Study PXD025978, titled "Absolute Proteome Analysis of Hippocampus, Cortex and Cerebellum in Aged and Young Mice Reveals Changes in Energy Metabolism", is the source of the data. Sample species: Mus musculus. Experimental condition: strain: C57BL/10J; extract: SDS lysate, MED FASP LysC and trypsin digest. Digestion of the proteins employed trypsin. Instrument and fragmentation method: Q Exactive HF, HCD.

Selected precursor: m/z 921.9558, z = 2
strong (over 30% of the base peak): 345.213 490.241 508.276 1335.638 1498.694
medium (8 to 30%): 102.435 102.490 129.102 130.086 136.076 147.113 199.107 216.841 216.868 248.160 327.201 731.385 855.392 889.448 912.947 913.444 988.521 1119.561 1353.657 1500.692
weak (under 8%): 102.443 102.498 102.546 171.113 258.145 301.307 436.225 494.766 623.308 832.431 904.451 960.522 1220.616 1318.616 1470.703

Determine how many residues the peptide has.
It contains 17 residues.

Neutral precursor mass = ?
1841.897 Da, found by subtracting 1.00728 from the m/z and multiplying the difference by 2.

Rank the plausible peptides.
{"RAFDLGATGVMTDYPTK": 0.99}

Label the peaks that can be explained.
y1-H2O = 129.102, y1-NH3 = 130.086, imm Y = 136.076, y1 = 147.113, internal LG = 171.113, internal PT = 199.107, y2 = 248.160, internal TGV = 258.145, y3-H2O = 327.201, y3 = 345.213, b9-H2O++ = 436.225, b4 = 490.241, b10++ = 494.766, y4 = 508.276, y5 = 623.308, b7 = 731.385, b8 = 832.431, y7 = 855.392, b9 = 889.448, p-H2O++ = 912.947, p-NH3++ = 913.444, a10 = 960.522, b10 = 988.521, b11 = 1119.561, b12 = 1220.616, b13-NH3 = 1318.616, b13 = 1335.638, y13 = 1353.657, a14 = 1470.703, b14 = 1498.694